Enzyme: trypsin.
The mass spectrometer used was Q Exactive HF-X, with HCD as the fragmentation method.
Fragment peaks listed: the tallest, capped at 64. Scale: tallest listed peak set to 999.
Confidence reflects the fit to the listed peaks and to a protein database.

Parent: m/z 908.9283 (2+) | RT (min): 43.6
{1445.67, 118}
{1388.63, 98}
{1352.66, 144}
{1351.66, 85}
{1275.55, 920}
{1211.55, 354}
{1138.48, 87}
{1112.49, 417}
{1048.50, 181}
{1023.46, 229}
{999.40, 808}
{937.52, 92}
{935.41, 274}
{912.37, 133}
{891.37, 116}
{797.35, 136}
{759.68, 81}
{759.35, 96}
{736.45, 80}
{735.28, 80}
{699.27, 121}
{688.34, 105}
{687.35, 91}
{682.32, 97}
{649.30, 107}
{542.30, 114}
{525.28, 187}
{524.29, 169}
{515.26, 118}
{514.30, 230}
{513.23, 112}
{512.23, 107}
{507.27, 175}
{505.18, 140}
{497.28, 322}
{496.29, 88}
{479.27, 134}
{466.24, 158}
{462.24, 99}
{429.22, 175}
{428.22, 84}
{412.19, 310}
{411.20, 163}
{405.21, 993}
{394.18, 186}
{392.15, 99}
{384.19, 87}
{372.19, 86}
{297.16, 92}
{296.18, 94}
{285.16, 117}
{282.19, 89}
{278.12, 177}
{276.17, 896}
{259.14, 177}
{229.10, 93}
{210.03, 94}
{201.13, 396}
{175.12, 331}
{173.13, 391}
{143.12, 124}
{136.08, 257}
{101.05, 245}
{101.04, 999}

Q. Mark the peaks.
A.
136.08,immonium Y
173.13,a2
201.13,b2
229.10,GNG internal
285.16,LGN internal
372.19,b4
411.20,b5-H2O
412.19,b5-NH3
429.22,b5
466.24,y4
514.30,a6
524.29,b6-H2O
525.28,b6-NH3
542.30,b6
682.32,y6
687.35,b7-H2O
688.34,b7-NH3
797.35,y7
912.37,y8
935.41,y9-CH4SO
999.40,y9
1048.50,y10-CH4SO
1112.49,y10
1211.55,y11-CH4SO
1275.55,y11
1388.63,y12
1445.67,y13

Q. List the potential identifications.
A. SLGNGIYISDDTDTM(+15.99)AK
Confidence in the match: 99%